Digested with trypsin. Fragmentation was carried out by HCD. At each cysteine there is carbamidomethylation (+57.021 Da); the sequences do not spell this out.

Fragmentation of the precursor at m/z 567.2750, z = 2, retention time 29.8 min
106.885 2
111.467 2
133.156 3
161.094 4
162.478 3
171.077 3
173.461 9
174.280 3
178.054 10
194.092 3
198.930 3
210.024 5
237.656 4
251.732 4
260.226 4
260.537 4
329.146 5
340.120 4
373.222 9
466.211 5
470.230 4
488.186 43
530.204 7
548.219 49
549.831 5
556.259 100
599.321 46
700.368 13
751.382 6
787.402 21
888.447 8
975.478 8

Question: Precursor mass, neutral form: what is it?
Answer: The value is 1132.535 Da, the product of (m/z − 1.00728) and 2.

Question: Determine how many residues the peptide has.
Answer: 11 amino acid residues.

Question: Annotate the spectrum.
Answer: y3 = 373.222, y5 = 599.321, y6 = 700.368, y7 = 787.402, y8 = 888.447, y9 = 975.478, b4-18 = 329.146

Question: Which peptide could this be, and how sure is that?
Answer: ASSTSTPEPTR
Match probability: 0.99

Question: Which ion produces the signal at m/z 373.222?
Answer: m/z 373.222 represents y3, namely the last 3 residues (PTR), charge 1+.